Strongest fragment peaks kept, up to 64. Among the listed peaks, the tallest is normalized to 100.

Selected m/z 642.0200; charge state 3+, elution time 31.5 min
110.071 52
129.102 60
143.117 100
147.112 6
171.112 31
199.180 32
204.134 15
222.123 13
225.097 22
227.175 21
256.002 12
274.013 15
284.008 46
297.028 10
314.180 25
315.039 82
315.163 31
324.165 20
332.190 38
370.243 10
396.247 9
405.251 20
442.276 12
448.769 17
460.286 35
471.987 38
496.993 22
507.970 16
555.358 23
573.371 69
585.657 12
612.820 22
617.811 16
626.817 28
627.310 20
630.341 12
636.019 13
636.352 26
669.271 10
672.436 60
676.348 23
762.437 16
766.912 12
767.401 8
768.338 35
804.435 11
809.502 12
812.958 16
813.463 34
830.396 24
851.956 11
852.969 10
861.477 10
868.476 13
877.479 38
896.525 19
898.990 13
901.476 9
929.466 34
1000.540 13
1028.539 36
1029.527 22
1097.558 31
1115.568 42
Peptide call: GLETGSREVVSHVIKQGK (prob. 0.99)
Modifications: none
Mass error: -8.1 ppm
Backbone bonds with an ion: 13 of 17
Protein: 4-hydroxyphenylpyruvate dioxygenase (HPD, P32754)
Neutral mass: 1923.038 Da
Order taken from the database: G1-L2, G5-E8
Explained peaks: 147.112: y1, 204.134: y2, 332.190: y3, 460.286: y4, 573.371: y5, 672.436: y6, 809.502: y7, 405.251: y7 2+, 896.525: y8, 448.769: y8 2+, 762.437: y14 2+, 812.958: y15 2+, 877.479: y16 2+, 171.112: b2, 830.396: b8, 929.466: b9, 1028.539: b10, 1115.568: b11, 626.817: b12 2+, 676.348: b13 2+, 129.102: y1-H2O, 314.180: y3-H2O, 315.163: y3-NH3, 442.276: y4-H2O, 804.435: y15-NH3 2+, 868.476: y16-H2O 2+, 1097.558: b11-H2O, 617.811: b12-H2O 2+, 851.956: b16-H2O 2+, 143.117: a2, 901.476: a9, 1000.540: a10, 636.019: p-H2O 3+, 636.352: p-NH3 3+, 225.097: int SH, 324.165: int VSH, 370.243: int IKQ, 110.071: imm H

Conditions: Organism of origin: Homo sapiens. Protein cleavage by trypsin. Which fragmentation method? HCD.